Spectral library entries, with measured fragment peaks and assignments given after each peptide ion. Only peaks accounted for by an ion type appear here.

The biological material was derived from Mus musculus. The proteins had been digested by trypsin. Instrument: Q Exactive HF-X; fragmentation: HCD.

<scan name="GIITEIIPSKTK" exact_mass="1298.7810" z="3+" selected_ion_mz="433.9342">
<masses>129.102 143.118 147.113 313.188 326.172 344.182 414.236 457.265 463.291 542.333 560.340 673.424 786.505 915.551 1016.596</masses>
<heights>0.398 1.000 0.224 0.138 0.103 0.253 0.056 0.069 0.054 0.066 0.669 0.149 0.092 0.076 0.041</heights>
<ion>"y1-18" "a2" "y1" "int PSK" "int ITE-18" "int ITE" "int PSKT" "int IITE" "y4" "y5-18" "y5" "y6" "y7" "y8" "y9"</ion>
</scan>
Est. probability: 99%

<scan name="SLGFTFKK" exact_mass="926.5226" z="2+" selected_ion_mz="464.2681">
<masses>84.081 86.097 120.081 129.102 147.113 173.128 201.123 258.144 275.207 276.170 288.135 306.145 364.211 523.324 670.393 727.412</masses>
<heights>0.155 0.640 0.217 0.462 0.139 1.000 0.181 0.063 0.101 0.056 0.040 0.054 0.023 0.046 0.022 0.224</heights>
<ion>"immonium K-17" "immonium L/I" "immonium F" "y1-18" "y1" "a2" "b2" "b3" "y2" "int FK" "int GFT-18" "int GFT" "y6(2+)" "y4" "y5" "y6"</ion>
</scan>
Est. probability: 99%

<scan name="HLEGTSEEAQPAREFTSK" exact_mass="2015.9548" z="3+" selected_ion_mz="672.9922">
<masses>147.113 223.156 251.150 335.192 362.183 468.251 538.264 754.338 883.912 935.495 940.454 954.417 1063.557 1134.591</masses>
<heights>0.295 0.903 0.985 0.144 0.281 0.196 0.121 0.280 0.753 1.000 0.337 0.251 0.135 0.128</heights>
<ion>"y1" "a2" "b2" "y3" "b3-18" "y8(2+)" "b5" "b7" "y16(2+)" "y8" "y17(2+)" "b9" "y9" "y10"</ion>
</scan>
Est. probability: 99%

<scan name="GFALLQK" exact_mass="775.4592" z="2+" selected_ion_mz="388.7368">
<masses>84.045 84.081 86.097 120.081 129.102 147.113 177.102 185.129 205.097 242.150 257.161 258.144 275.171 426.272 501.340 555.344 572.376</masses>
<heights>0.042 0.107 0.362 0.753 0.221 0.156 1.000 0.097 0.275 0.124 0.083 0.127 0.123 0.014 0.080 0.024 0.240</heights>
<ion>"immonium Q-17" "immonium K-17" "immonium L/I" "immonium F" "y1-18" "y1" "a2" "int AL" "b2" "int LQ" "y2-18" "y2-17" "y2" "int ALLQ" "y4" "y5-17" "y5"</ion>
</scan>
Est. probability: 95%